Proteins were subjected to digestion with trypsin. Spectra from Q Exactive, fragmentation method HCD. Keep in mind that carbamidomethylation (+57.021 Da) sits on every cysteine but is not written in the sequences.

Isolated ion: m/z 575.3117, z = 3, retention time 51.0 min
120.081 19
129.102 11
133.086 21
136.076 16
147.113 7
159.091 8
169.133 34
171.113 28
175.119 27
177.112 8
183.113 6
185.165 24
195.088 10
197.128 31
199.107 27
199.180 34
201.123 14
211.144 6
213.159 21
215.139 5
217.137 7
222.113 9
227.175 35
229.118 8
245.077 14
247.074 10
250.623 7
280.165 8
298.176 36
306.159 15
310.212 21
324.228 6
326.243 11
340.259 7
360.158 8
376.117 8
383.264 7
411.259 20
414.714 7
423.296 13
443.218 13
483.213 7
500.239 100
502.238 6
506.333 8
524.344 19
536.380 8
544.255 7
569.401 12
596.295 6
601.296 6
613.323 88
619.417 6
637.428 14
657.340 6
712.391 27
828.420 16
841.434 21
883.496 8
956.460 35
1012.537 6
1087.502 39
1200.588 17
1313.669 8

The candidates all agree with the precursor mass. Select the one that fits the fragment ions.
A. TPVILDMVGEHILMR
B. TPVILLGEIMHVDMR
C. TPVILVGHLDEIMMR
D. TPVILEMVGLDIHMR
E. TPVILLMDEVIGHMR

The answer is E. Series b and y, matched ions: 9 for A, 12 for B, 9 for C, 13 for D and 22 for E.

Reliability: 0.99
Peaks accounted for:
175.119,y1
306.159,y2
443.218,y3
222.113,y3^2+
500.239,y4
250.623,y4^2+
613.323,y5
712.391,y6
841.434,y7
956.460,y8
1087.502,y9
544.255,y9^2+
1200.588,y10
1313.669,y11
657.340,y11^2+
199.107,b2
298.176,b3
411.259,b4
524.344,b5
637.428,b6
883.496,b8
1012.537,b9
483.213,y4-NH3
596.295,y5-NH3
280.165,b3-H2O
506.333,b5-H2O
619.417,b6-H2O
171.113,a2
383.264,a4
169.133,internal PV-CO
185.165,internal VI-CO
195.088,internal GH
197.128,internal PV
199.180,internal IL-CO
201.123,internal EV-CO
213.159,internal VI
227.175,internal IL
229.118,internal EV
245.077,internal DE
247.074,internal MD
310.212,internal PVI
326.243,internal VIL
340.259,internal ILL
360.158,internal LMD
376.117,internal MDE
423.296,internal PVIL
536.380,internal PVILL